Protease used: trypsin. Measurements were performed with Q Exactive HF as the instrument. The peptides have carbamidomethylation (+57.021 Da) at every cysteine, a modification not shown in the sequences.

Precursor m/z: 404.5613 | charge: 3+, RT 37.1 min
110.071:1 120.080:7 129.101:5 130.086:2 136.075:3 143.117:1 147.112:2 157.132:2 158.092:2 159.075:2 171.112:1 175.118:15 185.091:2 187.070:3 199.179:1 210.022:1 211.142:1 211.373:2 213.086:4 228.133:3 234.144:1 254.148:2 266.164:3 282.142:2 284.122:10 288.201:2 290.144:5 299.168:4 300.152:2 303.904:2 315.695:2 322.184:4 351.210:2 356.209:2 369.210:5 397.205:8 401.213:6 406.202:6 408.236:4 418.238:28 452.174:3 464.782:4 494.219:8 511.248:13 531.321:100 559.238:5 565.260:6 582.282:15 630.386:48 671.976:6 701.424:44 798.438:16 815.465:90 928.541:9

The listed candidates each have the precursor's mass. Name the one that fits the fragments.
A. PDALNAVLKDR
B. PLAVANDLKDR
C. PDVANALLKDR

Select A (PDALNAVLKDR). Compare the matched b and y ions: 17 for A, 6 for B and 6 for C.

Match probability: 99%
What each peak is: y1 at 175.118; y2 at 290.144; y3 at 418.238; y4 at 531.321; y4²⁺ at 266.164; y5 at 630.386; y5²⁺ at 315.695; y6 at 701.424; y6²⁺ at 351.210; y7 at 815.465; y7²⁺ at 408.236; y8 at 928.541; y8²⁺ at 464.782; b2 at 213.086; b3 at 284.122; b4 at 397.205; b5 at 511.248; b6 at 582.282; y1-NH3 at 158.092; y3-NH3 at 401.213; y7-NH3 at 798.438; b5-NH3 at 494.219; b6-NH3 at 565.260; a2 at 185.091; a4 at 369.210; internal-AV-CO at 143.117; internal-DA-CO at 159.075; internal-AV at 171.112; internal-DA at 187.070; internal-LN at 228.133; internal-ALN at 299.168; internal-DAL at 300.152